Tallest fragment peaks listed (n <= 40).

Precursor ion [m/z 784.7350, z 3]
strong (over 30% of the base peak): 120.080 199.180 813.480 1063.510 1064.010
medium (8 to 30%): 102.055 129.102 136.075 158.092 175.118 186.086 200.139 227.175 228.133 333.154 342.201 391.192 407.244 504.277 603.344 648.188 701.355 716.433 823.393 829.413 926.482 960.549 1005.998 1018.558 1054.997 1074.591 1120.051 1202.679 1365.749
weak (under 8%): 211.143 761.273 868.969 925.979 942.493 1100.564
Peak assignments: 175.118 (y1 +R) | 391.192 (y3 +SE) | 504.277 (y4 +I) | 603.344 (y5 +V) | 716.433 (y6 +L) | 813.480 (y7 +P) | 407.244 (y7++) | 960.549 (y8 +F) | 1074.591 (y9 +N) | 1202.679 (y10 +K) | 1365.749 (y11 +Y) | 925.979 (y15++) | 1005.998 (y16++ +C[Carbamidomethyl]) | 1063.510 (y17++ +D) | 1120.051 (y18++ +L) | 227.175 (b2 +LL) | 342.201 (b3 +D) | 158.092 (y1-NH3) | 1054.997 (y17-NH3++) | 199.180 (a2) | 211.143 (internal PL) | 102.055 (imm. E) | 120.080 (imm. F) | 136.075 (imm. Y) | 926.482 (y15++ isotope) | 1064.010 (y17++ isotope)
What it could be:
1) LLDC[Carbamidomethyl]DQELYKNFPLVISER 99%
Mods: carbamidomethylation on C4
Molecular formula: C105H166N26O33S
Precursor error: +0.0 ppm
Explained intensity: 81%
Protein's organism: Homo sapiens
Neutral mass: 2351.183 Da
Residues the ladder does not order: D5-L8, S17-E18

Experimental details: Biological source: Homo sapiens. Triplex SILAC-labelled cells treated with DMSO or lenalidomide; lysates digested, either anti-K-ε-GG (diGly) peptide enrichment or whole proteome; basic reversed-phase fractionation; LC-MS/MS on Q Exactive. The proteins had been digested by trypsin. Acquired with HCD fragmentation.